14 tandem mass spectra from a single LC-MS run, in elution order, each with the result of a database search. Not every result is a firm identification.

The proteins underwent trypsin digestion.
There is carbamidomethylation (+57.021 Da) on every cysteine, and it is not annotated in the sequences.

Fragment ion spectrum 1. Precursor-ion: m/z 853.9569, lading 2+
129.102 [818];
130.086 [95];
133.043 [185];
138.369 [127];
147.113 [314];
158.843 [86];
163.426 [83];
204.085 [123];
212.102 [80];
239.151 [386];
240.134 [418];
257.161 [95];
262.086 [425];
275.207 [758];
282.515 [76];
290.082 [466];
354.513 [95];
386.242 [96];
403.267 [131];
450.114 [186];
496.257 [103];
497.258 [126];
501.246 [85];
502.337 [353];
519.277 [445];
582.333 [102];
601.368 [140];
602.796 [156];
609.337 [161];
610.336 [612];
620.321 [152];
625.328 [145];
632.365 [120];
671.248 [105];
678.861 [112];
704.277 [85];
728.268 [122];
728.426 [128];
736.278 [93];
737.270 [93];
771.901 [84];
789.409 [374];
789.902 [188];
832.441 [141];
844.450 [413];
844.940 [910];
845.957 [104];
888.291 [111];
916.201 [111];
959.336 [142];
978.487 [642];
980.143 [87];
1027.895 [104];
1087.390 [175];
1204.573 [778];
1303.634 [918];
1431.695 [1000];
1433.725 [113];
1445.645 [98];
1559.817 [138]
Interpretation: YGATARPFNPEVQKK at M+1
Confidence: strong
Other candidates: n/a
Share of listed intensity explained: 53%
Backbone bonds with an ion: 6 of 14
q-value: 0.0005
Precursor neutral mass: 1705.899 Da (M+1 peak)
Explained peaks: 129.102 is y1-H2O+; 130.086 is y1-NH3+; 147.113 is y1+; 212.102 is int NP; 257.161 is int QK; 275.207 is y2+; 386.242 is y3-NH3+; 403.267 is y3+; 502.337 is y4+; 602.796 is b11++; 620.321 is b6+; 728.426 is y6+; 771.901 is b14-NH3++; 844.450 is precursor-H2O++; 844.940 is precursor-NH3++; 978.487 is b9+; 1204.573 is b11+; 1303.634 is b12+; 1431.695 is b13+; 1559.817 is b14+

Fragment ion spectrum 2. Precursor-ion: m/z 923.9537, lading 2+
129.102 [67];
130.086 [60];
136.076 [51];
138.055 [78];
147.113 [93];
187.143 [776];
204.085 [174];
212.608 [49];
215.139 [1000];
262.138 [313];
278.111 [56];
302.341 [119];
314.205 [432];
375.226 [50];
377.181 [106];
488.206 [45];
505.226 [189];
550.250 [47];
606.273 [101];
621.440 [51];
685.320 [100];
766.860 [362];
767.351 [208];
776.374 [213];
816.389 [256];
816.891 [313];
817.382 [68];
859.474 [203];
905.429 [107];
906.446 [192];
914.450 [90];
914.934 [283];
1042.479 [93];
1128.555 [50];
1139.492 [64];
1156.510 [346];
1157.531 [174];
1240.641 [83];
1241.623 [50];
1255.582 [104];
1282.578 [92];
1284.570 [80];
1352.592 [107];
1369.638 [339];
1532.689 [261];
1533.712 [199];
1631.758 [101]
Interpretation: TIVYNVNHEGLTNEDK at M+1
Confidence: very strong
Other candidates: n/a
Share of listed intensity explained: 78%
Backbone bonds with an ion: 12 of 15
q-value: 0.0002
Precursor neutral mass: 1845.893 Da (M+1 peak)
Explained peaks: 129.102 is y1-H2O+; 130.086 is y1-NH3+; 136.076 is immonium Y; 147.113 is y1+; 187.143 is a2+; 215.139 is b2+; 262.138 is y2+; 278.111 is int YN; 314.205 is b3+; 377.181 is int VYN; 488.206 is y4-NH3+; 505.226 is y4+; 606.273 is y5+; 685.320 is y12++; 766.860 is y13++; 776.374 is y7+; 816.389 is y14++; 816.891 is y14++ M+1; 905.429 is y8+; 914.450 is precursor-H2O++; 914.934 is precursor-NH3++; 1042.479 is y9+; 1139.492 is y10-NH3+; 1156.510 is y10+; 1240.641 is b11+; 1255.582 is y11+; 1352.592 is y12-NH3+; 1369.638 is y12+; 1532.689 is y13+; 1631.758 is y14+

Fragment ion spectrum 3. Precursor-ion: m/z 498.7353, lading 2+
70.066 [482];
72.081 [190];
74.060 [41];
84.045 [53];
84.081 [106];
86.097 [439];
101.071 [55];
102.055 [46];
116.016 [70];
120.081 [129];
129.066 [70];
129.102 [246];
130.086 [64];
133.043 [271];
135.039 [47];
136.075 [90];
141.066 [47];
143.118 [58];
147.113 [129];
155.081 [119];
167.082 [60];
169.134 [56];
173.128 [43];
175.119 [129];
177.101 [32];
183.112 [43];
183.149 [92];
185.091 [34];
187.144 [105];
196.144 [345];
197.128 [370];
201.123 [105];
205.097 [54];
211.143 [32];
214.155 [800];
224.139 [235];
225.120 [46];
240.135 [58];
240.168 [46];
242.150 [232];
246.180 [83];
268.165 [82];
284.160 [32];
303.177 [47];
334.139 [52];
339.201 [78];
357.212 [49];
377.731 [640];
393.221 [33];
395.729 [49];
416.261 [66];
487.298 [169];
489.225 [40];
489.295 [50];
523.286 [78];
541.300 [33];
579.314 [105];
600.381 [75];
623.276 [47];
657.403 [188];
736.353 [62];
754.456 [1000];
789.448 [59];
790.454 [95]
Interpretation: QMLDDFAR at M+1
Confidence: weak
Other candidates: n/a
Precursor neutral mass: 995.456 Da (M+1 peak)
Explained peaks: 84.045 is immonium Q-NH3; 86.097 is immonium L/I; 101.071 is a1+; 120.081 is immonium F; 175.119 is y1+; 393.221 is y3+; 489.225 is precursor-H2O++; 623.276 is y5+; 736.353 is y6+

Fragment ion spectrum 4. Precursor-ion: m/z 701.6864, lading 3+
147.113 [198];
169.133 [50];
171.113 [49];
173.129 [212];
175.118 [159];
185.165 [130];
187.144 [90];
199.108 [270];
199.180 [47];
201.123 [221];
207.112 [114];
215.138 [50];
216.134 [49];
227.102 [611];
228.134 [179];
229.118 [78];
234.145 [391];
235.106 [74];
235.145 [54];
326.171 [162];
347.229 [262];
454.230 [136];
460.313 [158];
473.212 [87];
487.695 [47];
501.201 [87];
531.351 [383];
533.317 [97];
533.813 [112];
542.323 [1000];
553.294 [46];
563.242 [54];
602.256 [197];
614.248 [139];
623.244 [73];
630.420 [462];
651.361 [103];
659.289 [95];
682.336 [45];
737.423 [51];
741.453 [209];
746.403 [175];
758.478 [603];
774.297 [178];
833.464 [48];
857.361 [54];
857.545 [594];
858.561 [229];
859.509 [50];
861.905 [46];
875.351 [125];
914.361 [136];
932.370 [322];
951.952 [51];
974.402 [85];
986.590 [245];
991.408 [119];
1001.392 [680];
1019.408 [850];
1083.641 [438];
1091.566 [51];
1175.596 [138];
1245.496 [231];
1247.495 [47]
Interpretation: YATHEGDTGSPEVQVALLSK at M+1
Confidence: very strong
Other candidates: n/a
Share of listed intensity explained: 84%
Backbone bonds with an ion: 16 of 19
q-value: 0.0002
Precursor neutral mass: 2102.037 Da (M+1 peak)
Explained peaks: 147.113 is y1+; 171.113 is int VA; 173.129 is int LS-CO; 199.108 is int PE-CO; 201.123 is int LS; 207.112 is a2+; 216.134 is y2-H2O+; 227.102 is int PE; 228.134 is int VQ; 229.118 is int EV; 234.145 is y2+; 235.106 is b2+; 326.171 is int PEV; 347.229 is y3+; 454.230 is int PEVQ; 460.313 is y4+; 473.212 is b4+; 501.201 is b10-H2O++; 531.351 is y5+; 533.317 is y10-H2O++; 533.813 is y10-NH3++; 542.323 is y10++; 553.294 is int PEVQV; 602.256 is b5+; 614.248 is b12-H2O++; 623.244 is b12++; 630.420 is y6+; 741.453 is y7-NH3+; 758.478 is y7+; 774.297 is b7+; 857.545 is y8+; 875.351 is b8+; 914.361 is b9-H2O+; 932.370 is b9+; 986.590 is y9+; 991.408 is a10+; 1001.392 is b10-H2O+; 1019.408 is b10+; 1083.641 is y10+; 1245.496 is b12+

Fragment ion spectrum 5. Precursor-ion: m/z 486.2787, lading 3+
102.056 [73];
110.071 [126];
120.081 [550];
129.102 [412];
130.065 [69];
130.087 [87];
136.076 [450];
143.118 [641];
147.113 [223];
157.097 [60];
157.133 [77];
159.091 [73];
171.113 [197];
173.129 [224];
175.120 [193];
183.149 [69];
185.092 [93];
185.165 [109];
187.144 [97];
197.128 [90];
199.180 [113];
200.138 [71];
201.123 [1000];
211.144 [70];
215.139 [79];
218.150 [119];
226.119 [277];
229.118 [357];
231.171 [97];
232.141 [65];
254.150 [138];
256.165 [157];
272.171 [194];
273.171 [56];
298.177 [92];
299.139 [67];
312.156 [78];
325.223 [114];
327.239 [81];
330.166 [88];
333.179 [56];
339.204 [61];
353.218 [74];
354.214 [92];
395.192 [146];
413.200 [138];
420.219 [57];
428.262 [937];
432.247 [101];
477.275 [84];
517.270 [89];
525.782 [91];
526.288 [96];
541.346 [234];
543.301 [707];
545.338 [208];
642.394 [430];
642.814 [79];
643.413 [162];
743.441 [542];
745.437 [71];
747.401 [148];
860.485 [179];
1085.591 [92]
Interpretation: GLTVPQISDLREK at M+1
Confidence: very strong
Other candidates: n/a
Share of listed intensity explained: 28%
Backbone bonds with an ion: 6 of 12
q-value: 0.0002
Precursor neutral mass: 1455.814 Da (M+1 peak)
Explained peaks: 102.056 is immonium E; 129.102 is y1-H2O+; 130.087 is y1-NH3+; 143.118 is a2+; 147.113 is y1+; 171.113 is b2+; 254.150 is b3-H2O+; 273.171 is y4++; 298.177 is int TVP; 339.204 is int PQI; 353.218 is b4-H2O+; 543.301 is y9++; 545.338 is y4+; 747.401 is y6+; 860.485 is y7+; 1085.591 is y9+

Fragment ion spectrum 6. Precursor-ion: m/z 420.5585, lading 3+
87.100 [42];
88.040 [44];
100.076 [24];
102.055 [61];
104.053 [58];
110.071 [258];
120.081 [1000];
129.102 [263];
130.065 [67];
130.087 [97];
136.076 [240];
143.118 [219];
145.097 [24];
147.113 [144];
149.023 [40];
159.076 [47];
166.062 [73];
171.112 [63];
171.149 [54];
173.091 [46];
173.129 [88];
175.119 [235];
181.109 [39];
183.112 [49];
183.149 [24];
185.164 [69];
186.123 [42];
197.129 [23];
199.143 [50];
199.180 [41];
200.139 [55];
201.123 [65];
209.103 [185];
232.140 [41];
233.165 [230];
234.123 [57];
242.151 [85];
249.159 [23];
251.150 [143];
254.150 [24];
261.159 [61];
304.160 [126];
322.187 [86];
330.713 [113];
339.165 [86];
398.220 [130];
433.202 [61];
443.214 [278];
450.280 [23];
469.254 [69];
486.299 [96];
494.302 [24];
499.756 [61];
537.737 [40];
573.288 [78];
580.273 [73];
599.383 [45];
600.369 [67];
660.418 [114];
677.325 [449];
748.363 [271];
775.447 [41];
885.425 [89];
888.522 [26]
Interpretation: LFIHAPFEER at M+1
Confidence: very strong
Other candidates: n/a
Share of listed intensity explained: 59%
Backbone bonds with an ion: 9 of 9
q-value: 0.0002
Precursor neutral mass: 1258.654 Da (M+1 peak)
Explained peaks: 102.055 is immonium E; 110.071 is immonium H; 120.081 is immonium F; 175.119 is y1+; 181.109 is int HA-CO; 209.103 is int HA; 233.165 is a2+; 251.150 is int IH; 261.159 is b2+; 304.160 is y2+; 322.187 is int IHA; 339.165 is y5++; 398.220 is int FIH; 433.202 is y3+; 443.214 is y7++; 469.254 is b8-H2O++; 499.756 is y8++; 573.288 is y9++; 580.273 is y4+; 677.325 is y5+; 748.363 is y6+; 885.425 is y7+

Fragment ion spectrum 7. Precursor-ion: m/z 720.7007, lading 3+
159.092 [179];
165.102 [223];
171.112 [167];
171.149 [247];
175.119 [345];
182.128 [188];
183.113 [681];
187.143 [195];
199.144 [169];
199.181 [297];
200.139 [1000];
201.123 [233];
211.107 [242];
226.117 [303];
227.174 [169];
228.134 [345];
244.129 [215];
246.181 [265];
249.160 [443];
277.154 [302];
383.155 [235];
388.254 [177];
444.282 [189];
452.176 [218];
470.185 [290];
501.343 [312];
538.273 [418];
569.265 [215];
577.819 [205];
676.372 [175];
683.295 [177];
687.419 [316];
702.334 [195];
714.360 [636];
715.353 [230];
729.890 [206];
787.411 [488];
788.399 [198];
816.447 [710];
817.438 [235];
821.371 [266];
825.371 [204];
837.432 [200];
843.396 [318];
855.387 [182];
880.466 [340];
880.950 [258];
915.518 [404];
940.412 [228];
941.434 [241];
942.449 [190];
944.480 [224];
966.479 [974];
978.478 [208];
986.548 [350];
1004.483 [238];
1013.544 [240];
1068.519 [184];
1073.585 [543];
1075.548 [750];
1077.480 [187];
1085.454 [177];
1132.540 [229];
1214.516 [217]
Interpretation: QVGDSVDAADKSAVEADIAAVK at M+1
Confidence: very strong
Other candidates: n/a
Share of listed intensity explained: 48%
Backbone bonds with an ion: 12 of 21
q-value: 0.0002
Precursor neutral mass: 2159.080 Da (M+1 peak)
Explained peaks: 171.112 is int AV; 200.139 is a2+; 211.107 is b2-NH3+; 228.134 is b2+; 244.129 is int DK; 246.181 is y2+; 383.155 is b4-NH3+; 388.254 is y4+; 470.185 is b5-NH3+; 501.343 is y5+; 569.265 is b6-NH3+; 683.295 is b7-H2O+; 714.360 is precursor-H2O+++; 729.890 is y15++; 787.411 is y16++; 816.447 is y8+; 821.371 is b17-NH3++; 825.371 is b9-H2O+; 843.396 is b9+; 880.466 is y18++; 915.518 is y9+; 940.412 is b10-H2O+; 966.479 is y20++; 986.548 is y10+; 1073.585 is y11+

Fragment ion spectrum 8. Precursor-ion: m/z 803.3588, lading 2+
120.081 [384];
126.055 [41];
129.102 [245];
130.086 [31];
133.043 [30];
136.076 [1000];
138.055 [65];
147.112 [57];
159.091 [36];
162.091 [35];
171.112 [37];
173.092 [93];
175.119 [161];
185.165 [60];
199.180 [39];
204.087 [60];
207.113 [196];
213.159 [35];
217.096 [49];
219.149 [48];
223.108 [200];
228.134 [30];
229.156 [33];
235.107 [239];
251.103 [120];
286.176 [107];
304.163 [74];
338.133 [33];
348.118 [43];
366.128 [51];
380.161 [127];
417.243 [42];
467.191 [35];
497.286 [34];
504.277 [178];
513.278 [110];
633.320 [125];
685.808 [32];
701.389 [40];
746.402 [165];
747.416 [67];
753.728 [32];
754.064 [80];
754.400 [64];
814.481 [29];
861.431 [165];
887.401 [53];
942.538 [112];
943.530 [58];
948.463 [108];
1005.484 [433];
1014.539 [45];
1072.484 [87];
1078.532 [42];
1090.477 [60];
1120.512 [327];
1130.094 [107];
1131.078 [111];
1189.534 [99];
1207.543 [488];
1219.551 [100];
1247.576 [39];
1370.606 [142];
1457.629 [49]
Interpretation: FSYSDGSDLESIER at M+1
Confidence: very strong
Other candidates: n/a
Share of listed intensity explained: 68%
Backbone bonds with an ion: 13 of 13
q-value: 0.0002
Precursor neutral mass: 1604.703 Da (M+1 peak)
Explained peaks: 120.081 is immonium F; 136.076 is immonium Y; 175.119 is y1+; 207.113 is a2+; 217.096 is b2-H2O+; 223.108 is int SY-CO; 235.107 is b2+; 251.103 is int SY; 304.163 is y2+; 338.133 is int SYS; 348.118 is int YSD-H2O; 366.128 is int YSD; 380.161 is b3-H2O+; 417.243 is y3+; 467.191 is b4-H2O+; 504.277 is y4+; 633.320 is y5+; 685.808 is y12++; 746.402 is y6+; 861.431 is y7+; 948.463 is y8+; 1005.484 is y9+; 1120.512 is y10+; 1189.534 is y11-H2O+; 1207.543 is y11+; 1370.606 is y12+; 1457.629 is y13+

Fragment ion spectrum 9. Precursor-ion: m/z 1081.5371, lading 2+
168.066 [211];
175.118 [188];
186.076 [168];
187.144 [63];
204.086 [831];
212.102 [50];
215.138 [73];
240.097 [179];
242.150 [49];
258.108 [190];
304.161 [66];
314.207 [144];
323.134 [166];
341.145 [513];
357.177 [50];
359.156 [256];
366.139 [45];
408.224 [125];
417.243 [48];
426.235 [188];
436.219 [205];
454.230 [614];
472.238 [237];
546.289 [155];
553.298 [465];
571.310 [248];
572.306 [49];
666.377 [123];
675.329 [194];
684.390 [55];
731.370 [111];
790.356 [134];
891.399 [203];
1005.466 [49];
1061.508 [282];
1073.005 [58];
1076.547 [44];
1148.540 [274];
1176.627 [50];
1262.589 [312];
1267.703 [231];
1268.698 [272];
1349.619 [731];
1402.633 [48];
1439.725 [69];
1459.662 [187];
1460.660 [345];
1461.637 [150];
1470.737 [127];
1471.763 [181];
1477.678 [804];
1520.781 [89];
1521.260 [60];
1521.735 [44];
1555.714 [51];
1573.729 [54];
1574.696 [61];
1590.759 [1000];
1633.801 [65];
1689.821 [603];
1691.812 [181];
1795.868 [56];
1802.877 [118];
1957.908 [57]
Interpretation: EQTIVIQSNSGLTDEEIER at M+1
Confidence: very strong
Other candidates: n/a
Share of listed intensity explained: 67%
Backbone bonds with an ion: 16 of 18
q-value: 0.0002
Precursor neutral mass: 2161.060 Da (M+1 peak)
Explained peaks: 175.118 is y1+; 187.144 is int TI-CO; 215.138 is int TI; 240.097 is b2-H2O+; 242.150 is int IQ; 258.108 is b2+; 304.161 is y2+; 314.207 is int TIV; 341.145 is b3-H2O+; 359.156 is b3+; 417.243 is y3+; 454.230 is b4-H2O+; 472.238 is b4+; 546.289 is y4+; 553.298 is b5-H2O+; 571.310 is b5+; 666.377 is b6-H2O+; 675.329 is y5+; 684.390 is b6+; 790.356 is y6+; 891.399 is y7+; 1061.508 is y9+; 1148.540 is y10+; 1262.589 is y11+; 1349.619 is y12+; 1459.662 is y13-H2O+; 1460.660 is y13-NH3+; 1477.678 is y13+; 1573.729 is y14-NH3+; 1590.759 is y14+; 1689.821 is y15+

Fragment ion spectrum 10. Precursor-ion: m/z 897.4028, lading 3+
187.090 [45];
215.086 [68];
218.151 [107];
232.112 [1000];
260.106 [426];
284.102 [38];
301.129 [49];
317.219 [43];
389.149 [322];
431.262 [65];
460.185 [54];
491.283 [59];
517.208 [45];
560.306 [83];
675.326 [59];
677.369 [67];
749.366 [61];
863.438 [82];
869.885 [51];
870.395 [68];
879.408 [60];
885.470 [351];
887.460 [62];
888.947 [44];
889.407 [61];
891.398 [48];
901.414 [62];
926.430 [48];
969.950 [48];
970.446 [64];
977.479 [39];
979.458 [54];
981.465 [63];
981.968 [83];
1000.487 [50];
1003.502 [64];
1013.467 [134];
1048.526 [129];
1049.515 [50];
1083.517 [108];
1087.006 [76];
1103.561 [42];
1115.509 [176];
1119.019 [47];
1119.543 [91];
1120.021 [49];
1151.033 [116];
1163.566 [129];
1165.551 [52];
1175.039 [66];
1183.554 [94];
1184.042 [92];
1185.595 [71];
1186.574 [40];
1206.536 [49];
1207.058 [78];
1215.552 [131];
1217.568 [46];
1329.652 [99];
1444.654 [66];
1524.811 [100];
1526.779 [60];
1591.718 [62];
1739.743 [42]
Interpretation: CVEAGFSSIM[Oxidation]FDGSHYPIDENVAK at M+1
Confidence: very strong
Other candidates: n/a
Share of listed intensity explained: 70%
Backbone bonds with an ion: 19 of 23
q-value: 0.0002
Precursor neutral mass: 2689.187 Da (M+1 peak)
Explained peaks: 218.151 is y2+; 232.112 is a2+; 260.106 is b2+; 301.129 is int HY; 317.219 is y3+; 389.149 is b3+; 431.262 is y4+; 460.185 is b4+; 517.208 is b5+; 560.306 is y5+; 675.326 is y6+; 869.885 is y15++; 885.470 is y8+; 891.398 is precursor-NH3+++; 926.430 is y16++; 969.950 is y17++; 970.446 is y17++ M+1; 981.465 is y18-CH4SO++; 981.968 is y18-CH4SO++ M+1; 1013.467 is y18++; 1048.526 is y9+; 1083.517 is y20-CH4SO++; 1087.006 is y19++; 1115.509 is y20++; 1151.033 is y21++; 1183.554 is y22-CH4SO++; 1185.595 is y10+; 1206.536 is y22-H2O++; 1207.058 is y22-NH3++; 1215.552 is y22++; 1329.652 is y12+; 1444.654 is y13+; 1591.718 is y14+

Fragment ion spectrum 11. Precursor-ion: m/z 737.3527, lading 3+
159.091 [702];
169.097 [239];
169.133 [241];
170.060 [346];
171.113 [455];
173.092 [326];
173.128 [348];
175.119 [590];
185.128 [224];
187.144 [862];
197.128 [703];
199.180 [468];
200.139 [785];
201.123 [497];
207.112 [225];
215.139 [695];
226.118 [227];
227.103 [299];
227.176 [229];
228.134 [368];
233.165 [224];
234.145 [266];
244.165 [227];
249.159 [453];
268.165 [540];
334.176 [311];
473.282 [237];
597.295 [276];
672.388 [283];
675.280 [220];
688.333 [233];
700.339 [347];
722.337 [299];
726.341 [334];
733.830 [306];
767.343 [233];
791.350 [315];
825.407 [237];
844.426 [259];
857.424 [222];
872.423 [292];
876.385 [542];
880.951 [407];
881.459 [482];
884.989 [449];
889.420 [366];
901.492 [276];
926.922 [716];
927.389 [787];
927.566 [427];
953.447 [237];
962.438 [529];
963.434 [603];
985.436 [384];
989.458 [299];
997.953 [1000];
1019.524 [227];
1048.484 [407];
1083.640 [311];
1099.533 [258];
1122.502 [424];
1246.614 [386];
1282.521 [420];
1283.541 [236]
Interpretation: ITAATGLDALCHCVEAYTSR at M+1
Confidence: very strong
Other candidates: n/a
Share of listed intensity explained: 39%
Backbone bonds with an ion: 14 of 19
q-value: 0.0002
Precursor neutral mass: 2209.036 Da (M+1 peak)
Explained peaks: 175.119 is y1+; 187.144 is a2+; 197.128 is b2-H2O+; 215.139 is b2+; 268.165 is b3-H2O+; 597.295 is y5+; 726.341 is y6+; 733.830 is y12++; 791.350 is y13++; 825.407 is y7+; 876.385 is y15++; 926.922 is y16++; 953.447 is y17-H2O++; 962.438 is y17++; 985.436 is y8+; 989.458 is y18-NH3++; 997.953 is y18++; 1048.484 is y19++; 1122.502 is y9+; 1282.521 is y10+

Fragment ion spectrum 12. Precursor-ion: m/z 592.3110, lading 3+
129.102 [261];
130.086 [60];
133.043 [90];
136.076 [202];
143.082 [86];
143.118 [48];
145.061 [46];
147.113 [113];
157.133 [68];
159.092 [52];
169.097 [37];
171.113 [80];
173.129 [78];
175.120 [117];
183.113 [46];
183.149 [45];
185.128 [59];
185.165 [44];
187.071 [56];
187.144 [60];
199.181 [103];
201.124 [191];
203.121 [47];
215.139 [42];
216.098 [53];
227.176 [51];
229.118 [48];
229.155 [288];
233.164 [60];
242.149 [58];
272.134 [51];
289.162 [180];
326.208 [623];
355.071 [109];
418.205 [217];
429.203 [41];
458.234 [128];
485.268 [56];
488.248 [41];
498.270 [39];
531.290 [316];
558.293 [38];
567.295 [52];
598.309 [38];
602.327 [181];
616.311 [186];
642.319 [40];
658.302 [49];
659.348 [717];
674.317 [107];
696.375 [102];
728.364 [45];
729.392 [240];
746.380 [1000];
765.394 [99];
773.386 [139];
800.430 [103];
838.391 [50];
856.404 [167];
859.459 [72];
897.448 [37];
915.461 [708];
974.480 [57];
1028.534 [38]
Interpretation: AAVKDMIADISGALENR at M+1
Confidence: very strong
Other candidates: n/a
Share of listed intensity explained: 63%
Backbone bonds with an ion: 14 of 16
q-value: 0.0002
Precursor neutral mass: 1773.911 Da (M+1 peak)
Explained peaks: 143.082 is b2+; 143.118 is int AV-CO; 145.061 is int SG; 157.133 is int IA-CO; 171.113 is int AV; 173.129 is int IS-CO; 175.120 is y1+; 183.113 is int IS-H2O; 185.128 is int IA; 187.071 is int AD; 201.124 is int IS; 216.098 is int SGA; 229.118 is int DI; 242.149 is b3+; 272.134 is y2-NH3+; 289.162 is y2+; 418.205 is y3+; 458.234 is b9++; 485.268 is b5+; 531.290 is y4+; 558.293 is b11++; 598.309 is b6-H2O+; 602.327 is y5+; 616.311 is b6+; 642.319 is y6-NH3+; 659.348 is y6+; 728.364 is y7-H2O+; 729.392 is b7+; 746.380 is y7+; 800.430 is b8+; 859.459 is y8+; 897.448 is b9-H2O+; 915.461 is b9+; 974.480 is y9+; 1028.534 is b10+

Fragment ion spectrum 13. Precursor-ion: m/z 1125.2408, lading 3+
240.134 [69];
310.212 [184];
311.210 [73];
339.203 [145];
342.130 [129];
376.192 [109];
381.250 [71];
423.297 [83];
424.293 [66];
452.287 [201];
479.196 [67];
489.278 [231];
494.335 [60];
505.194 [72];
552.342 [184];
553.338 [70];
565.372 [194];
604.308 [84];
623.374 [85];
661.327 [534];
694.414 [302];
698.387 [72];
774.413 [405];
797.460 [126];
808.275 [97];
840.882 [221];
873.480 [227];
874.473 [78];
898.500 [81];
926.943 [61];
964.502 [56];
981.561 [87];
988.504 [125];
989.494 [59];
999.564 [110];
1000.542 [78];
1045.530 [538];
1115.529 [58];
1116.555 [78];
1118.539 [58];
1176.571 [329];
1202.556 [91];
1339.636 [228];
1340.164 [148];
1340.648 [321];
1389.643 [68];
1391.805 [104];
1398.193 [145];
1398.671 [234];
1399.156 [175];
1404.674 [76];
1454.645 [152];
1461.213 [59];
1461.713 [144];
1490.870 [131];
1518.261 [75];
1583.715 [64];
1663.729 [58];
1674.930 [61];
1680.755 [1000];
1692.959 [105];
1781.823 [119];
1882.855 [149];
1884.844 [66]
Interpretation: AAPVLLEPIMKVEVTTPEDYMGDVIGDINSR at M+1
Confidence: very strong
Other candidates: n/a
Share of listed intensity explained: 79%
Backbone bonds with an ion: 21 of 30
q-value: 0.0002
Precursor neutral mass: 3372.701 Da (M+1 peak)
Explained peaks: 240.134 is b3+; 310.212 is int PVL; 311.210 is a4+; 339.203 is b4+; 342.130 is int PED; 376.192 is y3+; 381.250 is int APVL; 423.297 is int PVLL; 424.293 is a5+; 452.287 is b5+; 489.278 is y4+; 505.194 is int PEDY; 552.342 is int PVLLE; 565.372 is b6+; 604.308 is y5+; 623.374 is b12-NH3++; 661.327 is y6+; 694.414 is b7+; 698.387 is int PIMKVE; 774.413 is y7+; 840.882 is y15++; 873.480 is y8+; 988.504 is y9+; 1045.530 is y10+; 1176.571 is y11+; 1339.636 is y12+; 1340.164 is y24++; 1340.648 is y12+ M+1; 1391.805 is b13+; 1404.674 is y25++; 1454.645 is y13+; 1461.213 is y26++; 1461.713 is y26++ M+1; 1490.870 is b14+; 1583.715 is y14+; 1663.729 is y15-NH3+; 1674.930 is b16-H2O+; 1680.755 is y15+; 1692.959 is b16+; 1781.823 is y16+; 1882.855 is y17+

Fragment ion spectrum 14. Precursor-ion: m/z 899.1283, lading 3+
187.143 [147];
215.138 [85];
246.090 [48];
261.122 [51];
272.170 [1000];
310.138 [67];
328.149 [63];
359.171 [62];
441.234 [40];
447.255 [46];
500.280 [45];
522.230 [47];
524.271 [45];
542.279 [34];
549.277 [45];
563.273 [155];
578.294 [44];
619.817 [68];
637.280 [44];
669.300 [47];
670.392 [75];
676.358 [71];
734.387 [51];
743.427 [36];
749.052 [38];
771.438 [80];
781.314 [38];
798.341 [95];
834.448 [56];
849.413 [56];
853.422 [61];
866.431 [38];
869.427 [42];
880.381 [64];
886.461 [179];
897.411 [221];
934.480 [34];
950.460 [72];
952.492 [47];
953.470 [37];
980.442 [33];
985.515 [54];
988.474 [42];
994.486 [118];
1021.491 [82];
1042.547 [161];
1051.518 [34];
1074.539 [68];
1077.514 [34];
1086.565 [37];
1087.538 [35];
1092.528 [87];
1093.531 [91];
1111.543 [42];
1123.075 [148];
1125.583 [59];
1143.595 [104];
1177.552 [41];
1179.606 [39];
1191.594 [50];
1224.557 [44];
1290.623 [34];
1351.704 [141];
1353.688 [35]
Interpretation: TIPYFNFEVPTELTGVDTGILDPR at M+1
Confidence: strong
Other candidates: n/a
Share of listed intensity explained: 49%
Backbone bonds with an ion: 9 of 23
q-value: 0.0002
Precursor neutral mass: 2694.363 Da (M+1 peak)
Explained peaks: 187.143 is a2+; 215.138 is b2+; 261.122 is int PY; 272.170 is y2+; 310.138 is int PTE-H2O; 328.149 is int PTE; 441.234 is int PTEL; 500.280 is y4+; 522.230 is int PYFN; 542.279 is int PTELT; 669.300 is int PYFNF; 670.392 is y6+; 771.438 is y7+; 798.341 is int PYFNFE; 869.427 is y8-NH3+; 886.461 is y8+; 1042.547 is y10+; 1093.531 is b9-H2O+; 1111.543 is b9+; 1125.583 is y11-H2O+; 1143.595 is y11+